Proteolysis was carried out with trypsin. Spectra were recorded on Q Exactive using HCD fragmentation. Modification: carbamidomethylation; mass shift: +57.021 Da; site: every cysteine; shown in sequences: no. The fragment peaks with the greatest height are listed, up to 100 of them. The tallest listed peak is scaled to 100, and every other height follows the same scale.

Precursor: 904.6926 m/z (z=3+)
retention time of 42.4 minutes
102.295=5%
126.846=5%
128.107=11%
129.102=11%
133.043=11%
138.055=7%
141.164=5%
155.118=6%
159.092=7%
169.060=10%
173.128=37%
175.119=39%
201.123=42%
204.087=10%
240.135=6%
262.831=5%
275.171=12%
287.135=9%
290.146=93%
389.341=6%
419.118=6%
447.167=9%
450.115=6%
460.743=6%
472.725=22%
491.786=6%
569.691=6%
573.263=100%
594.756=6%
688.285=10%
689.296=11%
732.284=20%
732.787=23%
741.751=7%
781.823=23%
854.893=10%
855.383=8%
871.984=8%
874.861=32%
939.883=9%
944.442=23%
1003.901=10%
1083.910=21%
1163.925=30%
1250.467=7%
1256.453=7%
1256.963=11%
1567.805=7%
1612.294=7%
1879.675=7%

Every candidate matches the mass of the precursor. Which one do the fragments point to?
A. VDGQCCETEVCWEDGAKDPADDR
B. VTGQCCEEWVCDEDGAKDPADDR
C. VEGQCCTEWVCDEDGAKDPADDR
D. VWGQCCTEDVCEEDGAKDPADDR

Option B: VTGQCCEEWVCDEDGAKDPADDR.

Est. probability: 0.99
Ions assigned:
- imm. C(cam), 133.043
- imm. W, 159.092
- a2, 173.128
- y1, 175.119
- b2, 201.123
- b3-H2O, 240.135
- y5(2+), 287.135
- y2, 290.146
- int TGQC, 447.167
- y9(2+), 472.725
- y5, 573.263
- y11(2+), 594.756
- y6, 688.285
- y13(2+), 732.284
- y13(2+)+i, 732.787
- y14(2+), 781.823
- y15(2+), 874.861
- y9, 944.442
- y17(2+), 1003.901
- y18(2+), 1083.910
- y19(2+), 1163.925
- b16-NH3, 1879.675